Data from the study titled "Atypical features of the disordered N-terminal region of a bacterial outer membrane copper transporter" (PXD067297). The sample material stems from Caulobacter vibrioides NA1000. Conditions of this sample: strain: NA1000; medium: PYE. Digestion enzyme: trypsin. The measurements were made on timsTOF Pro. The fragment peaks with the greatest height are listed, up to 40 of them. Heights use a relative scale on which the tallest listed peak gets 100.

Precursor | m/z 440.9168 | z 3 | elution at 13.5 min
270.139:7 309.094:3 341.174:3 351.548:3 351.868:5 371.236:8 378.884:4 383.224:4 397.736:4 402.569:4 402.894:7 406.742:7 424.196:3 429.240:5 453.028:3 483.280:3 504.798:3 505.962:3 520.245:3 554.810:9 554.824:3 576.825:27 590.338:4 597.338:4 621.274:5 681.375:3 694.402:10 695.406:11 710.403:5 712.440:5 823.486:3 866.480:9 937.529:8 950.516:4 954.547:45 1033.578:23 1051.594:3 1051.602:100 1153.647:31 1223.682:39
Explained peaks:
- 371.236: y3 +PVR
- 406.742: y7++
- 954.547: y9 +AA
- 1051.602: y10 +P
- 576.825: y11++ +T
- 1223.682: y12 +A
- 270.139: b3 +PAT
- 950.516: b10
- 597.338: y5-NH3
- 694.402: y6-NH3
- 397.736: y7-H2O++
- 866.480: y8-NH3
- 937.529: y9-NH3
- 1033.578: y10-H2O
Rank 1: PATPAATPSRPVR - firm
PTMs: none | Precursor error: -1.8 ppm | Backbone bonds with an ion: 6 of 12 | Protein: Cell division protein DipM (dipM, A0A0H3C9Q9) | Position in protein: 251-263 | Residues whose order the peaks leave open: T7-R10, P11-R13